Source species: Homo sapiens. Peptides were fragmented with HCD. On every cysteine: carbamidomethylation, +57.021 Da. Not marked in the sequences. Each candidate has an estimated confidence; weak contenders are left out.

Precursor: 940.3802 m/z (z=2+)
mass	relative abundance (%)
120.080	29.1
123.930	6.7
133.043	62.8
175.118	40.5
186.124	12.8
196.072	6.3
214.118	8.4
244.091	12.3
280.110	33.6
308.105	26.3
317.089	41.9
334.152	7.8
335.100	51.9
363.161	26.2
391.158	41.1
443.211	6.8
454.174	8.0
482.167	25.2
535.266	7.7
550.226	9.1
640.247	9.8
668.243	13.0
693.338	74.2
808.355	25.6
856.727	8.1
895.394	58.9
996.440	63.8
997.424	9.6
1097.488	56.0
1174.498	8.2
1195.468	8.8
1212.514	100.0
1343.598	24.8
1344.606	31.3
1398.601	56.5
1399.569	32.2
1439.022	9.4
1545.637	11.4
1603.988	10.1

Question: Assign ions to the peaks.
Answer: 175.118 y1, 535.266 y4, 693.338 y6, 808.355 y7, 895.394 y8, 996.440 y9, 1097.488 y10, 1212.514 y11, 1398.601 y12, 1545.637 y13, 335.100 b3, 482.167 b4, 668.243 b5, 1195.468 y11-NH3, 317.089 b3-H2O, 454.174 a4, 280.110 int. CF-CO, 308.105 int. CF, 334.152 int. FW, 550.226 int. FWDT, 120.080 immonium F, 133.043 immonium C(cam)

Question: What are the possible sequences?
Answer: SSCFWDTTSDGTCTVR
How sure: confident
Alternative assignments: -

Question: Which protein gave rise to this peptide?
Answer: Dynein light chain Tctex-type 3 (DYNLT3, P51808), residues 82 to 97.

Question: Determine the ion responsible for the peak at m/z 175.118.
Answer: The peak at m/z 175.118 is the ion y1, which here means the last residue (R), charge 1+.